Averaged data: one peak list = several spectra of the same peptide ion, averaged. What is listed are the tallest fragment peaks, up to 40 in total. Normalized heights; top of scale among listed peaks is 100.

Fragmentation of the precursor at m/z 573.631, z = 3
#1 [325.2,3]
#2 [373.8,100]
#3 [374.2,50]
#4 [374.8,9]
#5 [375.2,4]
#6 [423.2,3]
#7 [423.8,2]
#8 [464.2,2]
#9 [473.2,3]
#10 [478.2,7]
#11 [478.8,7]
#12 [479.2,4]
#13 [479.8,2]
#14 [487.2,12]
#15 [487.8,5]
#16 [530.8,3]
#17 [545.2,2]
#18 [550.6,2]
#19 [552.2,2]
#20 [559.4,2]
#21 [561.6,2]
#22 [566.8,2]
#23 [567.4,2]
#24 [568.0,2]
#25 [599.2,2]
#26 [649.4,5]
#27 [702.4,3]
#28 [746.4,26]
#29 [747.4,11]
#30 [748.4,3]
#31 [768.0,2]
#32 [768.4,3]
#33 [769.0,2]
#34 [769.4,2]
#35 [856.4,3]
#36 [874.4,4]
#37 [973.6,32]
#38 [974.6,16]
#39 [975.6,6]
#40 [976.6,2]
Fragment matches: y5++ at 325.2; y6++ at 373.8; b9++ at 487.2; y4 at 552.2; b5 at 559.4; y5 at 649.4; y12++ at 702.4; y6 at 746.4; y6 isotope at 747.4; y13++ at 768.0; b8-H2O at 856.4; b8 at 874.4; b9 at 973.6; b9 isotope at 974.6
Candidate sequences: {"ALMDKDVTVPPETFR": "99%"}
Modified residues: none | Molecular formula: C76H123N19O24S | Calculated mass: 1717.8709 Da

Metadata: Taxon: Danio rerio. The peptide ions were fragmented by CID. MS2 resolution: low (0.5 m/z tolerance).